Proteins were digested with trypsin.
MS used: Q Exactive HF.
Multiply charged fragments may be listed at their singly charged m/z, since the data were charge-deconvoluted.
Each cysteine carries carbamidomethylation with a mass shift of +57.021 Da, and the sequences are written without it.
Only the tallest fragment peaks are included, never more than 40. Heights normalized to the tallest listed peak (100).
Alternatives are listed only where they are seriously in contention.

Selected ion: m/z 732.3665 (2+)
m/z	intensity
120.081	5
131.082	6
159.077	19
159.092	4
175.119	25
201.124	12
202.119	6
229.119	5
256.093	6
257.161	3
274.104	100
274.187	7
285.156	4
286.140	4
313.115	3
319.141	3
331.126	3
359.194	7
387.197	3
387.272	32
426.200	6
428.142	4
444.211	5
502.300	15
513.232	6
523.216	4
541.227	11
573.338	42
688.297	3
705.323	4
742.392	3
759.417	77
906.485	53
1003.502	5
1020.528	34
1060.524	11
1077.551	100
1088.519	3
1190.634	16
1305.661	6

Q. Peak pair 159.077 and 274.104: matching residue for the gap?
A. The spacing comes out at 115.027. That corresponds to aspartate (D), residue mass 115.027.

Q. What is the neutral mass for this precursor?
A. With 1.00728 as the proton mass, (m/z − 1.00728) × 2 = 1462.718 Da.

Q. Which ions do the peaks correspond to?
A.
y1: 175.12
y2: 274.19
y3: 387.27
y4: 502.30
y5: 573.34
y6: 759.42
y7: 906.49
y8: 1020.53
y9: 1077.55
y10: 1190.63
y11: 1305.66
b2: 159.08
b3: 274.10
b5: 444.21
b7: 705.32
y2-17: 257.16
y6-17: 742.39
y8-17: 1003.50
y9-17: 1060.52
b3-18: 256.09
b5-18: 426.20
b6-17: 541.23
b7-17: 688.30
a2: 131.08
DL-28 internal: 201.12
DL internal: 229.12
LGN internal: 285.16
GDL internal: 286.14
GNF internal: 319.14
imm(F): 120.08
imm(W): 159.09

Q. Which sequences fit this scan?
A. TGDLGNFWADLVR
Estimated confidence: very high

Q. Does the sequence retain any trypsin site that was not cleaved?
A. Zero missed sites.

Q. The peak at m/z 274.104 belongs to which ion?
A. The m/z 274.104 peak is b3, meaning the first 3 residues (TGD), charge 1+.

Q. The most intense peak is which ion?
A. The identity of the m/z 274.104 peak is b3: the first 3 residues (TGD), charge 1+.